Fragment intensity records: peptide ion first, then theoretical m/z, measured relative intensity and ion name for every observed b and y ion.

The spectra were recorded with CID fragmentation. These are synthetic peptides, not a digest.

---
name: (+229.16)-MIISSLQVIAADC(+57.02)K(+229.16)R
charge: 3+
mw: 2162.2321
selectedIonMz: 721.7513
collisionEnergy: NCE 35
productMz: [346.707, 361.211, 404.221, 439.739, 474.295, 475.258, 531.800, 581.334, 587.379, 645.364, 674.411, 692.407, 701.906, 745.422, 761.443, 788.938, 807.434, 845.480, 874.527, 878.472, 902.022, 949.509, 995.068, 1002.586, 1062.593, 1101.654, 1161.661, 1214.738, 1285.775, 1289.720, 1356.812, 1471.839, 1576.868]
int: [85, 33, 5, 3, 46, 21, 18, 18, 49, 18, 23, 46, 31, 15, 31, 77, 18, 92, 26, 31, 90, 51, 38, 100, 28, 26, 13, 10, 18, 5, 3, 15, 3]
assignment: ["y3(2+)", "b1", "y4(2+)", "y5(2+)", "b2", "y6(2+)", "y7(2+)", "y8(2+)", "b3", "y9(2+)", "b4", "y3", "y10(2+)", "y11(2+)", "b5", "y12(2+)", "y4", "y13(2+)", "b6", "y5", "y14(2+)", "y6", "b14(2+)", "b7", "y7", "b8", "y8", "b9", "b10", "y9", "b11", "b12", "y12"]

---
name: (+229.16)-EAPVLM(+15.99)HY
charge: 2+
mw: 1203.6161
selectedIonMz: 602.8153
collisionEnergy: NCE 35
productMz: [182.081, 319.140, 359.213, 430.250, 466.175, 512.278, 527.303, 579.260, 626.371, 678.328, 739.455, 775.381, 846.418, 886.491, 1023.549]
int: [2, 44, 6, 16, 25, 97, 4, 27, 29, 1, 47, 6, 3, 100, 2]
assignment: ["y1", "y2", "b1", "b2", "y3", "b7(2+)", "b3", "y4", "b4", "y5", "b5", "y6", "y7", "b6", "b7"]

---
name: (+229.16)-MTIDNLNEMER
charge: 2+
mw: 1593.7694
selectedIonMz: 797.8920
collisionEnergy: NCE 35
productMz: [339.647, 361.211, 435.202, 462.258, 510.724, 564.245, 567.266, 575.342, 678.288, 690.369, 791.372, 804.412, 905.415, 917.496, 1020.441, 1031.539, 1133.526, 1160.582, 1234.573, 1291.622, 1420.665]
int: [1, 11, 11, 12, 1, 5, 3, 11, 10, 91, 4, 10, 100, 14, 19, 9, 10, 22, 26, 6, 19]
assignment: ["y5(2+)", "b1", "y3", "b2", "y8(2+)", "y4", "y9(2+)", "b3", "y5", "b4", "y6", "b5", "y7", "b6", "y8", "b7", "y9", "b8", "y10", "b9", "b10"]

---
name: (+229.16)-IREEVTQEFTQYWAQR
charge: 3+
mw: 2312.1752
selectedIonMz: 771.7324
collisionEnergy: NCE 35
productMz: [250.181, 303.178, 314.703, 343.254, 374.215, 379.224, 426.212, 428.758, 476.735, 479.282, 499.355, 543.311, 550.270, 560.294, 607.833, 614.791, 628.398, 678.820, 681.367, 723.357, 729.344, 731.891, 757.441, 778.878, 795.920, 851.416, 856.509, 877.452, 952.464, 957.557, 970.491, 985.971, 1006.010, 1070.039, 1085.615, 1099.532, 1214.658, 1228.575, 1356.633, 1361.726, 1457.681, 1462.774, 1556.749, 1590.833, 1685.792, 1753.896]
int: [2, 4, 6, 5, 14, 20, 2, 5, 1, 10, 3, 59, 2, 45, 98, 1, 4, 2, 73, 100, 31, 29, 30, 30, 78, 46, 14, 59, 68, 12, 25, 4, 26, 24, 10, 46, 19, 19, 5, 6, 4, 3, 4, 2, 1, 1]
assignment: ["b2(2+)", "y2", "b3(2+)", "b1", "y3", "b4(2+)", "y6(2+)", "b5(2+)", "y7(2+)", "b6(2+)", "b2", "b7(2+)", "y8(2+)", "y4", "b8(2+)", "y9(2+)", "b3", "y10(2+)", "b9(2+)", "y5", "y11(2+)", "b10(2+)", "b4", "y12(2+)", "b11(2+)", "y6", "b5", "b12(2+)", "y7", "b6", "b13(2+)", "y15(2+)", "b14(2+)", "b15(2+)", "b7", "y8", "b8", "y9", "y10", "b9", "y11", "b10", "y12", "b11", "y13", "b12"]

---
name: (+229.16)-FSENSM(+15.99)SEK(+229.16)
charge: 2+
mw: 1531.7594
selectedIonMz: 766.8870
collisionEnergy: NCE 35
productMz: [376.276, 377.239, 592.350, 593.313, 1157.498]
int: [100, 50, 50, 100, 50]
assignment: ["y1", "b1", "y3", "b3", "b8"]